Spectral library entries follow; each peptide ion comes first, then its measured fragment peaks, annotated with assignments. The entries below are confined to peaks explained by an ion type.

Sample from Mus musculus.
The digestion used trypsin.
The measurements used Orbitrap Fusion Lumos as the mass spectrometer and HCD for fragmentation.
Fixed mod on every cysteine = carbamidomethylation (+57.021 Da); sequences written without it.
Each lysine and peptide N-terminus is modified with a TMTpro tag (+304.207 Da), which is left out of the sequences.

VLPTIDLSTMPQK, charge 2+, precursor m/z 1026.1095
199.1081:2 = int PT
226.1182:3 = int PQ
294.1811:2 = int LPT-H2O
305.2144:28 = tag ion
312.1924:2 = int LPT
376.2878:35 = a1
404.2829:100 = b1
427.2188:13 = int PTID
451.3200:31 = y1
489.3726:7 = a2
517.3671:72 = b2
540.3028:6 = int PTIDL
579.3801:4 = y2
659.4088:2 = y3-NH3
676.4319:91 = y3
697.4581:3 = b4-H2O
715.4676:9 = b4
800.5571:2 = a5
807.4757:13 = y4
810.5402:2 = b5-H2O
828.5538:5 = b5
908.5186:4 = y5
943.5789:16 = b6
995.5516:8 = y6
1056.6644:4 = b7
1108.6372:5 = y7
1109.6385:5 = y7 isotope
1143.6882:4 = b8
1223.6610:4 = y8
1226.7306:5 = b9-H2O
1244.7366:2 = b9
1245.7472:2 = b9 isotope
1534.8464:3 = y11
1535.8468:5 = y11 isotope
Confidence: confident

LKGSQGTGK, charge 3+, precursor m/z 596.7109
305.2148:100 = tag ion
390.3044:32 = a1
418.2989:79 = b1
425.8047:19 = b2 2+
451.3208:68 = y1
454.3159:16 = b3 2+
497.8306:27 = b4 2+
508.3430:57 = y2
561.8624:25 = b5 2+
591.0407:18 = parent-NH3 3+
609.3925:33 = y3
666.4125:73 = y4
685.9180:35 = y8 2+
686.4197:40 = y8 2+ isotope
794.4749:17 = y5
881.5049:24 = y6
938.5226:57 = y7
Confidence: confident

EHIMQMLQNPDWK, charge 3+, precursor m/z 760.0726
101.0710:5 = imm(Q)
110.0714:5 = imm(H)
159.0918:5 = imm(W)
185.0922:4 = int PD-CO
213.0874:7 = int PD
242.1499:3 = int LQ
243.1089:3 = int QN
260.1065:9 = int MQ
286.1619:26 = b2 2+
305.2145:8 = tag ion
342.7039:34 = b3 2+
373.1908:5 = int IMQ
391.1467:4 = int MQM
408.2241:20 = b4 2+
425.2423:5 = y4 2+
434.2575:12 = b1
451.3204:39 = y1
472.2537:100 = b5 2+
537.7743:27 = b6 2+
543.3210:5 = a2
571.3167:50 = b2
594.3187:3 = b7 2+
594.8166:4 = b7 2+ isotope
637.4004:38 = y2
656.4069:8 = a3
684.4013:25 = b3
752.4266:11 = y3
815.4413:20 = b4
831.4695:3 = y4-H2O
832.4722:3 = y4-H2O isotope
849.4802:39 = y4
943.5007:13 = b5
963.5207:7 = y5
1074.5472:10 = b6
1091.5803:3 = y6
1187.6248:5 = b7
Confidence: confident